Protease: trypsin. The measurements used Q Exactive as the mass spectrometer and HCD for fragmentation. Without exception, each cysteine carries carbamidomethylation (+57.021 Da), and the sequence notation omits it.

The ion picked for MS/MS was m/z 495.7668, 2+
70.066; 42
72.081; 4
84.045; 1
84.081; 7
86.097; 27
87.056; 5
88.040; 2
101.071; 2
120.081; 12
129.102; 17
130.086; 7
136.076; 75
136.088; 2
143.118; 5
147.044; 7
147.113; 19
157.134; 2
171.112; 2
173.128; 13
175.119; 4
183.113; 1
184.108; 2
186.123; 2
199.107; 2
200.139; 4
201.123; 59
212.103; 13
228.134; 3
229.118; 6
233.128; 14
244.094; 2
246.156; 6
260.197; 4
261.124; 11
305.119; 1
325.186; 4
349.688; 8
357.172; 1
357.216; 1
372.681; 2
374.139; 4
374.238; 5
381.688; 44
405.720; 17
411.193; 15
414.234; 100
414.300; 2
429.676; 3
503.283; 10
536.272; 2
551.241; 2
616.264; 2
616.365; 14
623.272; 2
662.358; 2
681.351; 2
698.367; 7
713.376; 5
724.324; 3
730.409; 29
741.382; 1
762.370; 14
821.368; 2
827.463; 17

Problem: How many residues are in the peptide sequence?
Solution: 8 amino acid residues.

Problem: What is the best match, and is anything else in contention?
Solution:
- YPNLENLK [secure]

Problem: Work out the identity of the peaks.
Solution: {"70.066": "immonium P", "84.045": "immonium E-H2O", "84.081": "immonium K-NH3", "86.097": "immonium L/I", "87.056": "immonium N", "129.102": "y1-H2O+", "130.086": "y1-NH3+", "136.076": "immonium Y", "147.113": "y1+", "184.108": "internal PN-CO", "200.139": "internal NL-CO", "212.103": "internal PN", "228.134": "internal NL", "233.128": "a2+", "244.094": "internal EN", "260.197": "y2+", "261.124": "b2+", "325.186": "internal PNL", "357.216": "y3-NH3+", "374.238": "y3+", "405.720": "y7-NH3++", "414.234": "y7++", "503.283": "y4+", "616.365": "y5+", "713.376": "y6-NH3+", "730.409": "y6+", "827.463": "y7+"}

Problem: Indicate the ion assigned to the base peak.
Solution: Ion y7++ is the peak at m/z 414.234: the last 7 residues (PNLENLK), charge 2+.